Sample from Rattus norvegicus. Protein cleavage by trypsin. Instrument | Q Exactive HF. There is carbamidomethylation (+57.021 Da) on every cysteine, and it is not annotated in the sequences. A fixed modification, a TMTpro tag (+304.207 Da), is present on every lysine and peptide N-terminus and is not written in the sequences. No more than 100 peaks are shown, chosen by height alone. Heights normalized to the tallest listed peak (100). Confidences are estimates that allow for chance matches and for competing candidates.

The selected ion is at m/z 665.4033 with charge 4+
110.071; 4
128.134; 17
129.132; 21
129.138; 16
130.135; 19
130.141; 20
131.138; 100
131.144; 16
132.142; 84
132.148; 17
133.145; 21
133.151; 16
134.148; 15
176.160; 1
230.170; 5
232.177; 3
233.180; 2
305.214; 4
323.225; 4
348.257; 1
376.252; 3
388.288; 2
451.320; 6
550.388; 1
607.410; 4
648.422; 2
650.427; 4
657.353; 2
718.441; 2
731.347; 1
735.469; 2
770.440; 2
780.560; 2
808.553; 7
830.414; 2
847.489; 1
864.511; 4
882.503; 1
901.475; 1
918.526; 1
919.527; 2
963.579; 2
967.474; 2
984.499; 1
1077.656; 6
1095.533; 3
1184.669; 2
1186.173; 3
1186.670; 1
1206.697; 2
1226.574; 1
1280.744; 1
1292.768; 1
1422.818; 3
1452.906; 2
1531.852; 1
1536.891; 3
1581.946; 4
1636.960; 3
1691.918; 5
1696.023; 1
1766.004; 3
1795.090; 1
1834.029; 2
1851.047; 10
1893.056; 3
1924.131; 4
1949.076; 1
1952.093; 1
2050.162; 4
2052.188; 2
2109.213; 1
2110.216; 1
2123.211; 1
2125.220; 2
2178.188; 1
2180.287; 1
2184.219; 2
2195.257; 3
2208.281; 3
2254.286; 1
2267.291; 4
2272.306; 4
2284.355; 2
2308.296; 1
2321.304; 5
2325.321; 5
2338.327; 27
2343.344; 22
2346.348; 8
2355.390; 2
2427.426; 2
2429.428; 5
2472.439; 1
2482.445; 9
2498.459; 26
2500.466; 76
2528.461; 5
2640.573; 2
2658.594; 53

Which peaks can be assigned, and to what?
451.320: y1 +K
550.388: y2 +V
607.410: y3 +G
735.469: y4 +Q
864.511: y5 +E
963.579: y6 +V
1452.906: y8 +GK
1581.946: y9 +E
1851.047: y12 +PGD
376.252: b1 +A
808.553: b2 +K
1077.656: b5 +PGD
1206.697: b6 +E
1696.023: b8 +GK
1795.090: b9 +V
1924.131: b10 +E
2052.188: b11 +Q
2109.213: b12 +G
2208.281: b13 +V
718.441: y4-NH3
847.489: y5-NH3
1834.029: y12-NH3
348.257: a1
780.560: a2
2180.287: a13
2658.594: prec
305.214: whole tag
128.134: reporter
129.132: reporter
129.138: reporter
130.135: reporter
130.141: reporter
131.138: reporter
131.144: reporter
132.142: reporter
132.148: reporter
133.145: reporter
133.151: reporter
134.148: reporter
2110.216: b12 iso1

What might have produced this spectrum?
- AKPGDEGKVEQGVK 99%